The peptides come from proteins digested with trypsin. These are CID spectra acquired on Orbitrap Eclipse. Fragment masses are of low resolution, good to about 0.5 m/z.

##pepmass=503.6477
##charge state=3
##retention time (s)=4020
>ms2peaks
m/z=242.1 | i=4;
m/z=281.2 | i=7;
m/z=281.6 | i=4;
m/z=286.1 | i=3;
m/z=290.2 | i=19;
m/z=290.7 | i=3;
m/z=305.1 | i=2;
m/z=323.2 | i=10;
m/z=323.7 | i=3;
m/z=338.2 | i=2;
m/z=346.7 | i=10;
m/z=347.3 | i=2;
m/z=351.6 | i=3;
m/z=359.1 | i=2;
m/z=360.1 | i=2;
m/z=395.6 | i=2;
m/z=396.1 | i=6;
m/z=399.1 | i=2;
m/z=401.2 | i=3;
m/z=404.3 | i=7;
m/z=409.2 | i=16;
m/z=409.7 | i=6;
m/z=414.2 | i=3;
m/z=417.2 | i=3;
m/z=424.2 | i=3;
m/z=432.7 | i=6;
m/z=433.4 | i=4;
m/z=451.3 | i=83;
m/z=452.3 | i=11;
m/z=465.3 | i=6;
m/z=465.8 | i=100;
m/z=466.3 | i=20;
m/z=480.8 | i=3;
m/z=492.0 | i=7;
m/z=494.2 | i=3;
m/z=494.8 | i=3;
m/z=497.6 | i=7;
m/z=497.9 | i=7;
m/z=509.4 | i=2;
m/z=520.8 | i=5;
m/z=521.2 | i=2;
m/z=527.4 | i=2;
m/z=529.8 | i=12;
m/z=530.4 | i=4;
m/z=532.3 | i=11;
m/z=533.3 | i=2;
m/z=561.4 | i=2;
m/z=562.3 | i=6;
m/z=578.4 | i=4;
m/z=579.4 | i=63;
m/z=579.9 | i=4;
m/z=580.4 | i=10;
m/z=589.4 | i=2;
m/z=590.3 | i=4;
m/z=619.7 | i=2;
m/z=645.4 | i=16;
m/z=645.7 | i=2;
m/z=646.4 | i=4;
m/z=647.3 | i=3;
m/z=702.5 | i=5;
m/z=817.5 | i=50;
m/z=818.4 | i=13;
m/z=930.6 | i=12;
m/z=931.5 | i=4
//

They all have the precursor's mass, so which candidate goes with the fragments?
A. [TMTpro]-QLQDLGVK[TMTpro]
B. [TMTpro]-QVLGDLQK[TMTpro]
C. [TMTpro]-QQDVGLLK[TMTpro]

The answer is B.

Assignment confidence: 0.99
Annotated peaks: y2^2 (290.2), b3^2 (323.2), y3^2 (346.7), y4^2 (404.3), b5^2 (409.2), y5^2 (432.7), y1 (451.3), y1+i (452.3), b6^2 (465.8), b7^2 or y7-H2O^2 (529.8), b2 (532.3), b2+i (533.3), y2-NH3 (562.3), y2 (579.4), b3 (645.4), b4 (702.5), b5 (817.5), b5+i (818.4), b6 (930.6), b6+i (931.5)